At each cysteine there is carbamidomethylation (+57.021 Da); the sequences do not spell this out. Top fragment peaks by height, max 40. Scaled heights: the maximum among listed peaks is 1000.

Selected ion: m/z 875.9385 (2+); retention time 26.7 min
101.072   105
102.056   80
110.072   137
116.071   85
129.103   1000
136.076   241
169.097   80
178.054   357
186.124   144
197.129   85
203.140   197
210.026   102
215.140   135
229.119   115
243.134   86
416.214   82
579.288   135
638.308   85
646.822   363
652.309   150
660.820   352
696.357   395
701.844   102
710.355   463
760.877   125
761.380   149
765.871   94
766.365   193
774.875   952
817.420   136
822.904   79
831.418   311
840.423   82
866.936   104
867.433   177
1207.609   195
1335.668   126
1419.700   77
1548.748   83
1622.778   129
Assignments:
mz,ion
101.072,immonium Q
102.056,immonium E
136.076,immonium Y
169.097,b2-NH3
186.124,b2
203.140,y2
215.140,internal EL-CO
229.119,internal VE
243.134,internal EL
416.214,b4
579.288,b11^2+
652.309,b12-NH3^2+
660.820,b12^2+
701.844,b13-NH3^2+
710.355,b13^2+
765.871,b14-H2O^2+
766.365,b14-NH3^2+
774.875,b14^2+
822.904,b15-NH3^2+
831.418,b15^2+
866.936,prec-H2O^2+
867.433,prec-NH3^2+
1207.609,y11
1335.668,y12
1419.700,b13
1548.748,b14
1622.778,y15
Rank 1: KGTEQGQARSNYVELA (very high)
Modified residues: none
Share of listed intensity explained: 62%
Organism: Macrostomum lignano
Neutral mass: 1749.862 Da
Stretches of unproven order: T3-E4, G6-N11

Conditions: Taxon: Macrostomum lignano. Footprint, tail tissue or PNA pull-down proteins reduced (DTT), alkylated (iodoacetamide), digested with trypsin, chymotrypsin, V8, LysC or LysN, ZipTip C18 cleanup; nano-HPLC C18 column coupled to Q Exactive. Sample conditions: strain: DV1; material: tail tissue; extract: deglycosylated. Digest: Lys-N. Fragmentation was carried out by HCD, with Q Exactive as the instrument.